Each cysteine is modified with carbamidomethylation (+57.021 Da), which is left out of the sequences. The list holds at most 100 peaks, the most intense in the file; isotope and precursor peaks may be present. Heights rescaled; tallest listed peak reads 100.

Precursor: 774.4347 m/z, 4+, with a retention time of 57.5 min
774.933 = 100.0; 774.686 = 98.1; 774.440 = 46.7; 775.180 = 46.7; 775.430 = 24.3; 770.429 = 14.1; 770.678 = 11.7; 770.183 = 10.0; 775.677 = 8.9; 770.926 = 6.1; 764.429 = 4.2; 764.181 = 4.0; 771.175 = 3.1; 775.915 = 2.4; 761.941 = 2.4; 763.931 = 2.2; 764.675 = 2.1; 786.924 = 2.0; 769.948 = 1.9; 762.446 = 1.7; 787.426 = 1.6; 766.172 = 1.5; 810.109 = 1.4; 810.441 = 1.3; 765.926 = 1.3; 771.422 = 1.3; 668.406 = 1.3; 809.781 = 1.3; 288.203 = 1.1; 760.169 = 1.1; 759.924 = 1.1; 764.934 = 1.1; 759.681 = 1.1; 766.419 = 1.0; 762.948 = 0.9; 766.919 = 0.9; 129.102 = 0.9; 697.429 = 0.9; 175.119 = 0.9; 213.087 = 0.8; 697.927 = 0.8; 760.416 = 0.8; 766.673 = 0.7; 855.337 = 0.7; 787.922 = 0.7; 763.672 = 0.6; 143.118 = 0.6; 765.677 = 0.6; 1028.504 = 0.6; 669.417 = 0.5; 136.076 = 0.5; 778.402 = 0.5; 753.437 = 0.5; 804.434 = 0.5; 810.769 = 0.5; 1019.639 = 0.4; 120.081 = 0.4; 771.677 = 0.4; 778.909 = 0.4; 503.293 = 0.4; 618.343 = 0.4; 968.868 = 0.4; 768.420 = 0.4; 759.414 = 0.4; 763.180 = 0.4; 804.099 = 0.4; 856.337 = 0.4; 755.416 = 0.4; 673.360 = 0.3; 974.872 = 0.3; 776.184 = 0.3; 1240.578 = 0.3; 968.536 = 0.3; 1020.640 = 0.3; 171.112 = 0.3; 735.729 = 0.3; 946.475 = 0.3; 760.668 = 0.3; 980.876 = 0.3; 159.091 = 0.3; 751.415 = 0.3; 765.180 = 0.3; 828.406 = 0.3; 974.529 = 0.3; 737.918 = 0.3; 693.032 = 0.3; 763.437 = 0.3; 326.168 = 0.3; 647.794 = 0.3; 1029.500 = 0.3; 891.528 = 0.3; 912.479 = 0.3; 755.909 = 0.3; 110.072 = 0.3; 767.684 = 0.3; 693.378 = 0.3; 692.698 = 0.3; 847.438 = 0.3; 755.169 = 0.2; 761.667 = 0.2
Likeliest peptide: GLVRLEYRQRWDEAFRKFLKGLASR
How sure: 0.90
Close rivals: -
Formula: C141H224N44O35
Cleavages seen: 9 of 24
Species: Homo sapiens
Neutral mass: 3093.710 Da
Assigned peaks: 120.08 [imm(F)], 136.08 [imm(Y)], 143.12 [a2], 159.09 [imm(W)], 171.11 [b2], 175.12 [y1], 503.29 [y5], 668.41 [b6], 692.70 [b16³⁺], 693.03 [b16³⁺ M+1], 697.43 [y12²⁺], 697.93 [y12²⁺ M+1], 753.44 [y13-NH3²⁺], 755.42 [y18³⁺], 761.94 [y13²⁺], 762.45 [y13²⁺ M+1], 762.95 [y13²⁺ M+2], 770.18 [prec-NH3⁴⁺], 770.43 [prec-NH3⁴⁺ M+1], 770.68 [prec-NH3⁴⁺ M+2], 770.93 [prec-NH3⁴⁺ M+3], 778.40 [b12-NH3²⁺], 778.91 [b12-NH3²⁺ M+1], 786.92 [b12²⁺], 787.43 [b12²⁺ M+1], 787.92 [b12²⁺ M+2], 809.78 [y19³⁺], 810.11 [y19³⁺ M+1], 810.44 [y19³⁺ M+2], 810.77 [y19³⁺ M+3], 891.53 [y8], 1019.64 [y9], 1020.64 [y9 M+1]

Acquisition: The sample analysed here came from Homo sapiens. Digestion enzyme: trypsin. Fragmentation technique: HCD.